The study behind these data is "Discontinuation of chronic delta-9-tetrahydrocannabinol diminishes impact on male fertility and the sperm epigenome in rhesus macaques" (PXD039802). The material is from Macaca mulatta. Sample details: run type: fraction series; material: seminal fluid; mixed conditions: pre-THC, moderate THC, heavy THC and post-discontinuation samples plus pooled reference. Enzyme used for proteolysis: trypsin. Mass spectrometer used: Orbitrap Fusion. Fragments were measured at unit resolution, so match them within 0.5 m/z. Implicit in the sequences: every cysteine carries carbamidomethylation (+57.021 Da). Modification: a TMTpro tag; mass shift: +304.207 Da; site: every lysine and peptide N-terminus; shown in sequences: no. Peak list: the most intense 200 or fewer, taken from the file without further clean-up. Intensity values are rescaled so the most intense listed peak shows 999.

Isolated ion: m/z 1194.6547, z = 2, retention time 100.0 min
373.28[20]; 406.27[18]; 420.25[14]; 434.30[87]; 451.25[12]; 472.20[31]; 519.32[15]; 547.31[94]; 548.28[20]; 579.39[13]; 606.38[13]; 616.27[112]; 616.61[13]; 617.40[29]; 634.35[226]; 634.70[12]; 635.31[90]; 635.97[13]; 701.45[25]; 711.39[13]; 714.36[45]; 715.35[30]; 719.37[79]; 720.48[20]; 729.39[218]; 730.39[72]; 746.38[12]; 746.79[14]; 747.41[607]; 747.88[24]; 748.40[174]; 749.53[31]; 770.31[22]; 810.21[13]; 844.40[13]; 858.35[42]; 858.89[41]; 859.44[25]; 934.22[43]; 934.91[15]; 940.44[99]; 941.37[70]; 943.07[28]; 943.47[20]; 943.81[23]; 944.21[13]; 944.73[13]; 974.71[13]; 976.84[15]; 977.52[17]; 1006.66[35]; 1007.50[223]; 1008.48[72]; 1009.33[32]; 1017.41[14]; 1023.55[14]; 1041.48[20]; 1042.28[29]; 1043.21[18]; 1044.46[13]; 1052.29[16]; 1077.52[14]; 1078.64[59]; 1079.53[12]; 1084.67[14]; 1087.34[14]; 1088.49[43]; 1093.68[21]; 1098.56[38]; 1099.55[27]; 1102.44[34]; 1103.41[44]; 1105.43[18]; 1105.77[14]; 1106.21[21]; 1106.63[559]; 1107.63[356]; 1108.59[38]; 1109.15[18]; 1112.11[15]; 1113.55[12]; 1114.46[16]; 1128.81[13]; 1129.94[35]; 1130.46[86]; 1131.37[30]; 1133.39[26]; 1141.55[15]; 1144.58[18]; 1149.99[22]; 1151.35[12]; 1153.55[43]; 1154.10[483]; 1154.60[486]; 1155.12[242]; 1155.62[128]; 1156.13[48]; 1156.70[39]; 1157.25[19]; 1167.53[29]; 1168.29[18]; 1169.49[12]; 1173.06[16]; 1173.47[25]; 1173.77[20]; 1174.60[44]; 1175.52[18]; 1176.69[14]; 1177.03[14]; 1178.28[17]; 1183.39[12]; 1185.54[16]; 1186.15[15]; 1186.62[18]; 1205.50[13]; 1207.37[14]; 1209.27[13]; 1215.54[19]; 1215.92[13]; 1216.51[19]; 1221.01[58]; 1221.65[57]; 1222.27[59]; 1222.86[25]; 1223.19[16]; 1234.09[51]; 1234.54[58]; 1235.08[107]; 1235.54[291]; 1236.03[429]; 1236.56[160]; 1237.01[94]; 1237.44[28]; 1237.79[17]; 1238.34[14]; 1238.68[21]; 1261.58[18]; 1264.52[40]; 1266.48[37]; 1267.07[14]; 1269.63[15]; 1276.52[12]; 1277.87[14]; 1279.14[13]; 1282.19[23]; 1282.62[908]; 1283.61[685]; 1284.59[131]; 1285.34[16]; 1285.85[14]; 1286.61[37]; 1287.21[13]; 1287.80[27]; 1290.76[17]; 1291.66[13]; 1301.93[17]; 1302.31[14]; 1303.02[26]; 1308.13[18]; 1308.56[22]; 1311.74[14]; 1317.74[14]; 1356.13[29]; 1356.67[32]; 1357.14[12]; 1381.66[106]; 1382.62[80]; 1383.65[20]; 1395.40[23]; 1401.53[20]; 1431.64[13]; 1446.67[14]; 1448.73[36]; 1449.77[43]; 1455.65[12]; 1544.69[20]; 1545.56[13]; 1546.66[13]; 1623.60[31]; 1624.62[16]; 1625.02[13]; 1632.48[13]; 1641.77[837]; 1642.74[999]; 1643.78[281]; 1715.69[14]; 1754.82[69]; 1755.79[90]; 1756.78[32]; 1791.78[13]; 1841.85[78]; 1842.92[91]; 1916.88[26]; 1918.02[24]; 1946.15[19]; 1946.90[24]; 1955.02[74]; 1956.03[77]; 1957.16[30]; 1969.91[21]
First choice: ELSLPYVPSGTPELEVPTR (0.99)
Formula: C102[13C]7H175N23[15N]2O34
Precursor error: +1.7 ppm
Intensity explained: 53%
Cleavages seen: 11 of 18
Observed mass: 2387.295 Da
Order not shown by the fragments: P5-Y6, P8-S9, G10-T11, P12-E13, L14-E15, P17-R19
What each peak is: 373.28 y3, 472.20 y4, 714.36 y6, 940.44 y8, 1098.56 y10, 1282.62 y12, 1381.66 y13, 1641.77 y15, 1754.82 y16, 1841.85 y17, 1955.02 y18, 434.30 b1, 547.31 b2, 634.35 b3, 747.41 b4, 1007.50 b6, 1106.63 b7, 1448.73 b11, 1916.88 b15, 1167.53 y11-H2O, 1264.52 y12-H2O, 616.27 b3-H2O, 729.39 b4-H2O, 1088.49 b7-H2O, 719.37 a4, 1078.64 a7, 548.28 b2 M+1, 941.37 y8 M+1, 1008.48 b6 M+1, 1099.55 y10 M+1, 1107.63 b7 M+1, 1283.61 y12 M+1, 1382.62 y13 M+1, 1642.74 y15 M+1, 1755.79 y16 M+1, 1842.92 y17 M+1, 1918.02 b15 M+1, 1956.03 y18 M+1